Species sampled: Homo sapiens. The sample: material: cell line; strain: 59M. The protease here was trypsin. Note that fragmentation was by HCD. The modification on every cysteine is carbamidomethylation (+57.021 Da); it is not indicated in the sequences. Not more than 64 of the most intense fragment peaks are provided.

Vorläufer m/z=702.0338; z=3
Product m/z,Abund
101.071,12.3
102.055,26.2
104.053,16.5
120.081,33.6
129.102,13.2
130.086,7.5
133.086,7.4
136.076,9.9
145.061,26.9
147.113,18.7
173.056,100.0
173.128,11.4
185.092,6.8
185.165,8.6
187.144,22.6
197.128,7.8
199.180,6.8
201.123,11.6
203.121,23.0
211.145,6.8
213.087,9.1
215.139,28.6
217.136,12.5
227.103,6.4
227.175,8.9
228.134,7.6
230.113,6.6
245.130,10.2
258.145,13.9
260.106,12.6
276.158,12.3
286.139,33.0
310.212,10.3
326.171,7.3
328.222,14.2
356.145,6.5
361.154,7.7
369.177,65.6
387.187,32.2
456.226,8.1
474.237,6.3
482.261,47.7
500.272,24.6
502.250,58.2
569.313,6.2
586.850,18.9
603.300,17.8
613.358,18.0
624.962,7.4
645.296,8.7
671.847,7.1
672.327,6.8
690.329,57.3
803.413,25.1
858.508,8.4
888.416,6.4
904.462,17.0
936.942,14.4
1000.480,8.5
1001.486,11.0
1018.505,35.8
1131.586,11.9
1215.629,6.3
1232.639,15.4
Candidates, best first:
1. [+43.0058]-EITLLMQTLNTLSTPEEK	99%
Chemical formula: C90H154N22O33S; Calculated monoisotopic mass: 2103.0769 Da; Mass error: +1.3 ppm; Share of listed intensity explained: 81%; Protein: Alpha-taxilin (TXLNA, P40222)
Identified fragments: 101.071 is Q immonium, 102.055 is E immonium, 104.053 is M immonium, 129.102 is y1-H2O+, 130.086 is y1-NH3+, 145.061 is a1+, 147.113 is y1+, 173.056 is b1+, 173.128 is internal-LS-CO, 187.144 is internal-IT-CO, 197.128 is internal-IT-H2O, 199.180 is internal-LL-CO, 201.123 is internal-LS, 215.139 is internal-IT, 217.136 is internal-LM-CO, 227.103 is internal-PE, 227.175 is internal-LL, 228.134 is internal-LN, 230.113 is internal-QT, 245.130 is internal-LM, 258.145 is a2+, 260.106 is internal-MQ, 276.158 is y2+, 286.139 is b2+, 310.212 is internal-ITL-H2O, 328.222 is internal-ITL, 356.145 is internal-PEE, 361.154 is internal-MQT, 369.177 is b3-H2O+, 387.187 is b3+, 474.237 is internal-LMQT, 482.261 is b4-H2O+, 500.272 is b4+, 502.250 is y4+, 603.300 is y5+, 613.358 is b5+, 671.847 is y12-H2O++, 690.329 is y6+, 803.413 is y7+, 904.462 is y8+, 1001.486 is y9-NH3+, 1018.505 is y9+, 1131.586 is y10+, 1232.639 is y11+